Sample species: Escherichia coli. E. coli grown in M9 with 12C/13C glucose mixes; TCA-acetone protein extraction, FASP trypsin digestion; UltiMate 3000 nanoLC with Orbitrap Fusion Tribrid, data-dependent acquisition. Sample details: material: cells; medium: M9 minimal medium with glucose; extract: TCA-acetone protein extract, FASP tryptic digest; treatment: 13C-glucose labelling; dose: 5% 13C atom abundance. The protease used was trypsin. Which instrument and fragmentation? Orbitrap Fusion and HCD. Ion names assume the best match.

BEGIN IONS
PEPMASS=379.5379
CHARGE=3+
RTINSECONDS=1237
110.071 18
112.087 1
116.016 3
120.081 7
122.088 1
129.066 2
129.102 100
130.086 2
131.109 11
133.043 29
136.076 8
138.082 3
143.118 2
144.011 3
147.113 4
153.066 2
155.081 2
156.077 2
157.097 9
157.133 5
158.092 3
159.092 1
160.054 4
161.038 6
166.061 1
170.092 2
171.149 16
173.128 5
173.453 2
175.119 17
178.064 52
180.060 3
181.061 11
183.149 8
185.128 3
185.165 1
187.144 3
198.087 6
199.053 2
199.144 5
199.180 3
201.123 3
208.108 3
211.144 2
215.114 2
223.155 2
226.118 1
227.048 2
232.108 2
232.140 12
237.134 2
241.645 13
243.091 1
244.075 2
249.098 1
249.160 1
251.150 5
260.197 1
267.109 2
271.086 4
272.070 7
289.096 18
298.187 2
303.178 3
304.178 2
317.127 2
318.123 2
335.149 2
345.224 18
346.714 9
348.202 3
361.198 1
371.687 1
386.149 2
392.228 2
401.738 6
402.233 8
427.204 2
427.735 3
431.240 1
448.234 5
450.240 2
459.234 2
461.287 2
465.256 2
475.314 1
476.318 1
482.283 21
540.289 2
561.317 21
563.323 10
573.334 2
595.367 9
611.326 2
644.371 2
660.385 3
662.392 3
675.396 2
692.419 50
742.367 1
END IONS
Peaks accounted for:
y1	175.12
y2	232.14
y3	345.22
y4	482.28
y4^2	241.65
y5	595.37
y5^2	298.19
y6	692.42
y6^2	346.71
y9^2	540.29
b2	157.10
b3	317.13
y1-17	158.09
y2-17	215.11
y4-17	465.26
y6-17	675.40
y7-17^2	402.23
a2	129.10
int(PL-28)	183.15
int(PL)	211.14
int(LH-28)	223.16
int(QP)	226.12
int(LH)	251.15
int(C(cam)Q)	289.10
int(PLH)	348.20
int(C(cam)QP)	386.15
int(PLHL)	461.29
H immonium	110.07
R-17 immonium	112.09
C(cam) immonium	133.04
Sequences that fit:
1. GVC(cam)QPLHLGR (confidence 99%)
PTMs: carbamidomethylation on C3 | Formula: C48H81N17O13S | Matched intensity: 56% | Bond coverage: 9 of 9 | Protein: Proofreading thioesterase EntH (entH, P0A8Y8) | Taxon: Escherichia coli | Neutral mass: 1135.592 Da